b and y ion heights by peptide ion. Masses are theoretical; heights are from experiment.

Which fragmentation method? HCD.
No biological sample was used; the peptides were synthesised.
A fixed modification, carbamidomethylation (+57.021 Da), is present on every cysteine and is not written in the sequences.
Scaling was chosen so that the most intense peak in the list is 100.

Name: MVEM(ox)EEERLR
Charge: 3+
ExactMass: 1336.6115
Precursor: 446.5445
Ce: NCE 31
mzs: [175.119, 222.656, 231.116, 287.177, 288.203, 351.698, 360.159, 416.220, 444.304, 489.737, 554.259, 603.793]
intensities: [18, 3, 13, 9, 4, 5, 1, 8, 4, 21, 100, 71]
label: ["y1", "y3++", "b2", "y4++", "y2", "y5++", "b3", "y6++", "y3", "y7++", "y8++", "y9++"]

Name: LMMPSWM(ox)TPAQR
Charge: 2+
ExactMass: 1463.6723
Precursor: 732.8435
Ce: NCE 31
mzs: [175.119, 245.132, 374.215, 376.172, 453.219, 471.267, 496.735, 545.261, 572.315, 610.781, 719.350, 746.336, 905.430, 992.462, 1089.515, 1220.555, 1351.596]
intensities: [10, 69, 2, 2, 8, 29, 3, 100, 24, 28, 22, 1, 17, 24, 73, 12, 2]
label: ["y1", "b2", "y3", "b3", "y7++", "y4", "y8++", "y9++", "y5", "y10++", "y6", "b6", "y7", "y8", "y9", "y10", "y11"]

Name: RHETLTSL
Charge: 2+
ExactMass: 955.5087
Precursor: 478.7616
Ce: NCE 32
mzs: [110.071, 132.102, 219.134, 262.632, 294.167, 319.174, 320.182, 369.698, 413.214, 423.210, 524.258, 637.342, 738.389, 825.421]
intensities: [4, 52, 97, 54, 17, 17, 8, 13, 8, 27, 90, 100, 63, 30]
label: ["immonium H", "y1", "y2", "b4++", "b2", "b5++", "y3", "b6++", "b7++", "b3", "b4", "b5", "b6", "b7"]

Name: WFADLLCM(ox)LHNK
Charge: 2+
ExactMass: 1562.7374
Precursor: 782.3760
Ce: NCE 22
mzs: [261.156, 334.155, 398.215, 405.192, 511.299, 520.219, 615.802, 633.303, 658.334, 689.336, 746.387, 818.365, 931.449, 1044.533, 1159.560, 1166.537, 1230.597, 1303.596]
intensities: [54, 47, 42, 17, 11, 40, 94, 27, 9, 35, 36, 80, 75, 38, 18, 17, 100, 47]
label: ["y2", "b2", "y3", "b3", "y4", "b4", "y10++", "b5", "y5", "y11++", "b6", "y6", "y7", "y8", "y9", "b9", "y10", "b10"]